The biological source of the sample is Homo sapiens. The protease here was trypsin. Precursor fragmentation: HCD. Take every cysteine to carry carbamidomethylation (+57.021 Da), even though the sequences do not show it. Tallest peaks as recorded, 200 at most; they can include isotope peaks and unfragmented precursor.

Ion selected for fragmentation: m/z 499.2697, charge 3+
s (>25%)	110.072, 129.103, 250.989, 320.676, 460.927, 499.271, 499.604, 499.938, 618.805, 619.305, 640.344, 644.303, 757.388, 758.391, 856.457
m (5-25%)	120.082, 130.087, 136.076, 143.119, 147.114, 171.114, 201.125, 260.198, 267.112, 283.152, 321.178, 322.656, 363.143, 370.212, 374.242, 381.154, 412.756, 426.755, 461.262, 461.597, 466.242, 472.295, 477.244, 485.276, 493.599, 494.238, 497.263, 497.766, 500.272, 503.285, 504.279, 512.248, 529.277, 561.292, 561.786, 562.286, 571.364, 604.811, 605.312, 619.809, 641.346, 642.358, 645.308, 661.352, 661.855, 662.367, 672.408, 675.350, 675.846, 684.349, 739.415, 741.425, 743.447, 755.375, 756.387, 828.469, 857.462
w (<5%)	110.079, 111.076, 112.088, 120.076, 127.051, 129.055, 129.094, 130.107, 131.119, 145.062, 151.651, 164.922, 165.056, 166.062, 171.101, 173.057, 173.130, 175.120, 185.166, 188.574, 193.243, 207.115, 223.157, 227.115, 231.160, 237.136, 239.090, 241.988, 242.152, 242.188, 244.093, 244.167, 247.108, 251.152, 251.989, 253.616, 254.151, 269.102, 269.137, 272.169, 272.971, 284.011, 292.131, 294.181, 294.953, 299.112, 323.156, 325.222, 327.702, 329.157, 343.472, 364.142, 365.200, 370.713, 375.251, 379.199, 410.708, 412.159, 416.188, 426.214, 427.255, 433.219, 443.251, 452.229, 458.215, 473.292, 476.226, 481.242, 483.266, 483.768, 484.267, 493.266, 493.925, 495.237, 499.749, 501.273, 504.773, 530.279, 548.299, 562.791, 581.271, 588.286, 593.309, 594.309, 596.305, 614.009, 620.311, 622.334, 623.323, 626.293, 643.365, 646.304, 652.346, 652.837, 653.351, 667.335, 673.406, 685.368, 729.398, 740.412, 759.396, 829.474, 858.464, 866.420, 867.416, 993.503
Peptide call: N(deam)GSRLDIVHENLK
Confidence: confident
Close rivals: n/a
PTMs: deamidation on N1
Chemical formula: C63H106N20O22
Theoretical neutral mass: 1494.7791 Da
Explained intensity: 74%
Backbone bonds with an ion: 11 of 12
Protein's organism: Homo sapiens
Residues whose order the peaks leave open: S3-R4
Peak assignments: imm. H at 110.072, imm. H iso1 at 111.076, imm. R-NH3 at 112.088, y1-H2O at 129.103, y1-NH3 at 130.087, y1-H2O iso1 at 130.107, a2 at 145.062, y1 at 147.114, b2 at 173.057, int VH at 237.136, y2-H2O at 242.188, int EN at 244.093, y2 at 260.198, int HE at 267.112, y5++ at 320.676, y5++ iso1 at 321.178, b6++ at 322.656, b6++ iso1 at 323.156, int HEN-H2O at 363.143, int HEN-H2O iso1 at 364.142, y6++ at 370.212, y6++ iso1 at 370.713, y3 at 374.242, b7++ at 379.199, int HEN at 381.154, b4 at 416.188, y7++ at 426.755, y7++ iso1 at 427.255, y12+++ at 460.927, y12+++ iso1 at 461.262, y12+++ iso2 at 461.597, y4-H2O at 485.276, prec-H2O+++ at 493.266, prec-NH3+++ at 493.599, int HENL at 494.238, int HENL iso1 at 495.237, b9++ at 497.263, b9++ iso1 at 497.766, prec+++ at 499.271, prec+++ iso1 at 499.604, prec+++ iso2 at 499.938, prec+++ iso3 at 500.272, y4 at 503.285, b5-NH3 at 512.248, b5 at 529.277, b5 iso1 at 530.279, b10++ at 561.786, b10++ iso1 at 562.286, b10++ iso2 at 562.791, b11++ at 618.805, b11++ iso1 at 619.305, b11++ iso2 at 619.809, b11++ iso3 at 620.311, y5-H2O at 622.334, y5-NH3 at 623.323, b6-H2O at 626.293, y5 at 640.344, y5 iso1 at 641.346, b6 at 644.303, b6 iso1 at 645.308, b12++ at 675.350, b12++ iso1 at 675.846, y6 at 739.415, y6 iso1 at 740.412, b7 at 757.388, b7 iso1 at 758.391, b7 iso2 at 759.396, b8 at 856.457, b8 iso1 at 857.462, b8 iso2 at 858.464